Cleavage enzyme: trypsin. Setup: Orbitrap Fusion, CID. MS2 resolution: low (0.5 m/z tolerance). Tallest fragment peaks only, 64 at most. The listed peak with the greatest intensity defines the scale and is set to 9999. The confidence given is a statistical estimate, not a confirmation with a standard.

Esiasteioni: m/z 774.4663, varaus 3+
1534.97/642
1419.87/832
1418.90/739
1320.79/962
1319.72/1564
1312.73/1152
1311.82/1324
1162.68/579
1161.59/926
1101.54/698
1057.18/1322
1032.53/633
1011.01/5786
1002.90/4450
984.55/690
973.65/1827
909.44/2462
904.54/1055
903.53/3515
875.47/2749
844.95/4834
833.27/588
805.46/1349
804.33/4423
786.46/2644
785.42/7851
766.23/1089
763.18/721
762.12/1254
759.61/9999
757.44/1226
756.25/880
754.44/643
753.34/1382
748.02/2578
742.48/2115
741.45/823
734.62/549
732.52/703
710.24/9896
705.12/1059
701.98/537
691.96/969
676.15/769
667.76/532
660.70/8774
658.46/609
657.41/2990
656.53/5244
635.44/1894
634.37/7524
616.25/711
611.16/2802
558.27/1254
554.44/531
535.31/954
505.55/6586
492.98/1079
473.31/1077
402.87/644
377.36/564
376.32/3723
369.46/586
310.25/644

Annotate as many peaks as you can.
376.32 = y1+, 377.36 = y1+ 13C, 402.87 = y4++, 505.55 = y2+ or b8++, 554.44 = b9++, 558.27 = b4+, 611.16 = b10++, 634.37 = y3+, 635.44 = y3+ 13C, 656.53 = y9++, 660.70 = b11++, 710.24 = b12++, 757.44 = a6+, 759.61 = b13++, 785.42 = b6+, 786.46 = b6+ 13C, 804.33 = y4+, 805.46 = y4+ 13C, 833.27 = y12++, 844.95 = b14++, 903.53 = y5+, 904.54 = y5+ 13C, 909.44 = b15++, 973.65 = b16++, 984.55 = y6-H2O+, 1002.90 = y6+, 1011.01 = y16++, 1101.54 = y7+, 1311.82 = y9+, 1312.73 = y9+ 13C, 1319.72 = b11+, 1320.79 = b11+ 13C, 1418.90 = b12+

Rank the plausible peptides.
[TMT6plex]-AASVVQPQPLVVVK[Acetyl]EEK[TMT6plex], probability 0.99

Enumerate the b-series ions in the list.
b4, b6, b9, b10, b11, b12, b13, b14, b15 and b16.

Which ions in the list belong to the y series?
y1, y3, y4, y5, y6, y7, y9, y12 and y16.

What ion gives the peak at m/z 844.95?
m/z: 844.95 | Ion: b14++ | Description: the first 14 residues (AASVVQPQPLVVVK), charge 2+